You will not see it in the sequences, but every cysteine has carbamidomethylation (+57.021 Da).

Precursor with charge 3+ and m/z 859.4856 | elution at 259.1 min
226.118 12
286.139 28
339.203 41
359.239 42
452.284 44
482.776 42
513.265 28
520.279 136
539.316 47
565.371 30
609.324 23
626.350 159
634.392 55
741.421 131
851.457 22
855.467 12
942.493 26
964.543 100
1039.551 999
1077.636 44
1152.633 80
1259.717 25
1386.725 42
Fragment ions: {"226.118": "internal PQ", "286.139": "b3", "339.203": "internal IPQ", "359.239": "y3", "452.284": "internal IPQL", "513.265": "b5", "520.279": "y10++", "565.371": "internal PQLLL", "609.324": "b6-NH3", "626.350": "b6", "741.421": "y7", "851.457": "b8", "855.467": "y8", "942.493": "y9", "964.543": "b9", "1039.551": "y10", "1077.636": "b10", "1152.633": "y11", "1259.717": "b12-H2O", "1386.725": "y13"}
Rank 1: VADLNIPQLLLSFIPSNPIGDLAR
Assignment confidence: near certain
Modified residues: none; Theoretical neutral mass: 2575.4374 Da; Mass error: -0.9 ppm; Backbone bonds with an ion: 13 of 23; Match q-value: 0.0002; Protein: Sodium-cystine symporter (tcyP, Q88CP9); Observed mass: 2575.435 Da

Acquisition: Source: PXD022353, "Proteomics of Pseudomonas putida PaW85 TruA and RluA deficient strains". Taxonomy: Pseudomonas putida KT2440. Sample details: strain: PaW85 (KT2440 isogenic); material: whole cells; genotype: truA deletion; medium: M9 glucose + casamino acids; time: mid-log phase. Digested with trypsin. Instrument | LTQ Orbitrap XL.